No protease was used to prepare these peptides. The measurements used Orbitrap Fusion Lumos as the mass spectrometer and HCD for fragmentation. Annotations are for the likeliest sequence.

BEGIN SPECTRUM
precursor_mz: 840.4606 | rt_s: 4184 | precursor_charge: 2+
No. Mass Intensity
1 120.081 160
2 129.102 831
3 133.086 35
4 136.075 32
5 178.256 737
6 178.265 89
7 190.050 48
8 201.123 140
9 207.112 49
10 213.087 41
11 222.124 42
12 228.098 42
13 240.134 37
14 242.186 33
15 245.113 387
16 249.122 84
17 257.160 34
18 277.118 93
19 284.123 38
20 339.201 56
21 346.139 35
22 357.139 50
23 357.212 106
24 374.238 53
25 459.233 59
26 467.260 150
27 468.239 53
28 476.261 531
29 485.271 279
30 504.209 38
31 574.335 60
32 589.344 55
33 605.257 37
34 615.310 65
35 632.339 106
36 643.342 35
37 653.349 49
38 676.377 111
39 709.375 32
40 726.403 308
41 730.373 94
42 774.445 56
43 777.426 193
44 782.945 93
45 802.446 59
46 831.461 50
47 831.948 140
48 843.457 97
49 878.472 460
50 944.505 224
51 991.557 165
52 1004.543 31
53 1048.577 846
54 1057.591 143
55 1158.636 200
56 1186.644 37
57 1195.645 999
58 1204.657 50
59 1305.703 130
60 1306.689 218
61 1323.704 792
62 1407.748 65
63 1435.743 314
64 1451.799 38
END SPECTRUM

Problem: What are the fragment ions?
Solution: {"y4+": 476.261, "y5+": 589.344, "y6+": 676.377, "y7+": 777.426, "y8+": 878.472, "y9+": 991.557, "y10+": 1048.577, "y11+": 1195.645, "y12+": 1323.704, "y13+": 1451.799, "y13++": 726.403, "y14++": 782.945, "b3+": 357.212, "b4+": 485.271, "b5+": 632.339, "b7+": 802.446, "b9+": 1004.543, "b11+": 1204.657, "y4-NH3+": 459.233, "y12-H2O+": 1305.703, "y12-H2O++": 653.349, "b3-H2O+": 339.201, "b4-H2O+": 467.260, "b4-NH3+": 468.239, "b5-NH3+": 615.310, "b11-H2O+": 1186.644, "a2+": 201.123, "a7+": 774.445, "prec-H2O++": 831.461, "prec-NH3++": 831.948, "internal LK": 242.186, "internal KQ": 257.160, "imm F": 120.081}

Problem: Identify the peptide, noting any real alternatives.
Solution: DLKQFGLTTSIPFRG [confident, 99%]

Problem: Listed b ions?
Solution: b3, b4, b5, b7, b9 and b11.